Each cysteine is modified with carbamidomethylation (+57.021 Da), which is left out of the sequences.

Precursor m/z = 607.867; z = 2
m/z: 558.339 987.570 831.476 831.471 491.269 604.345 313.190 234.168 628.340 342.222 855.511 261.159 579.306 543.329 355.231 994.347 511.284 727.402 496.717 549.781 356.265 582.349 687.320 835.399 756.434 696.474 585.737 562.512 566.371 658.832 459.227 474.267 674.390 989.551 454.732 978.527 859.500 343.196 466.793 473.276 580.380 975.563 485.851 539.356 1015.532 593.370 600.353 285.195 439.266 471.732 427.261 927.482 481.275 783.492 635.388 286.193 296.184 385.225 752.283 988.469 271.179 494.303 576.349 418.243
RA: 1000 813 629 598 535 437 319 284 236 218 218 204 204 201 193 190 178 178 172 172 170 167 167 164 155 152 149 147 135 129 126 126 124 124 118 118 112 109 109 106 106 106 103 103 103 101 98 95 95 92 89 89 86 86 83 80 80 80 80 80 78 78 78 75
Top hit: VKGVGGIIMVNK
Conf.: confident, 99%
Modifications: none | Monoisotopic mass: 1213.7217 Da | Matched intensity: 36% | Bonds covered: 8 of 11 | Neutral mass: 1213.719 Da | Residues the ladder does not order: G5-I7, N11-K12
Identified fragments: 261.159 [y2] | 491.269 [y4] | 604.345 [y5] | 831.476 [y8] | 987.570 [y10] | 558.339 [y11++] | 285.195 [b3] | 855.511 [b9] | 343.196 [y3-NH3] | 481.275 [b6-NH3] | 593.370 [b7-H2O]

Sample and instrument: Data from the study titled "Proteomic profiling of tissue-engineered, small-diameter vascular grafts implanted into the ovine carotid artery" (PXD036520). This sample is of Ovis aries origin. Digestion of the proteins employed trypsin. The instrument used was timsTOF Pro.